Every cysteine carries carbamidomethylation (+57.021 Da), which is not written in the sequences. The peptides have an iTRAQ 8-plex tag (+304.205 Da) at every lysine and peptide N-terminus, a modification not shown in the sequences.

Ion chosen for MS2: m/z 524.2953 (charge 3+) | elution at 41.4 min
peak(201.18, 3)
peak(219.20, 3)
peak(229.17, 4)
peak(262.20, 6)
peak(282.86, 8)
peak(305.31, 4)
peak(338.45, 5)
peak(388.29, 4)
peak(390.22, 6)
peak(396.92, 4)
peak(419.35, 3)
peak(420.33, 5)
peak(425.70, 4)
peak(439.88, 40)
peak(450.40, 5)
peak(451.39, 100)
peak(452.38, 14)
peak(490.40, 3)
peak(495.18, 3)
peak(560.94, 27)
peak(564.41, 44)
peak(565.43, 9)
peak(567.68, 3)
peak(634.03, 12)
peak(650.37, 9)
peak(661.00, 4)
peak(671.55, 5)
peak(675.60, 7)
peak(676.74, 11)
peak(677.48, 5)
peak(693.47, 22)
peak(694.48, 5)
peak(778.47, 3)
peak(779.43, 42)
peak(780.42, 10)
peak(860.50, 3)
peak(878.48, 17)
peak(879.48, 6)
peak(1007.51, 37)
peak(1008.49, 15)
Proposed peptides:
- DTEEVELK 99%
Chemical formula: C54[13C]14H115N15[15N]2O24
Explained intensity: 81%
Cleavages seen: 6 of 7
Order not fixed by the main ion series: T2-E3
Peaks accounted for: y(1) = 451.39, y(2) = 564.41, b(4) = 779.43, b(5)^2 = 439.88, b(6) = 1007.51, b(7)^2 = 560.94, y(3) = 693.47, b(5) = 878.48, b(6) iso1 = 1008.49, y(1) iso1 = 452.38, b(4) iso1 = 780.42, y(2) iso1 = 565.43, b(3) = 650.37, y(2)^2 = 282.86, b(5) iso1 = 879.48, b(4)^2 = 390.22, b(1) = 420.33, y(3) iso1 = 694.48, y(4)^2 = 396.92, b(5)-H2O = 860.50

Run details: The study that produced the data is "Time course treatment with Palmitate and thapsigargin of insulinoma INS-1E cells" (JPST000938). The origin of the sample is Rattus rattus. Conditions of this sample: material: INS-1E insulinoma cells; strain: INS-1E. Enzyme used for proteolysis: trypsin. Acquisition details: instrument LTQ Orbitrap Velos, fragmentation CID. The fragment scans are low resolution (about ±0.5 m/z).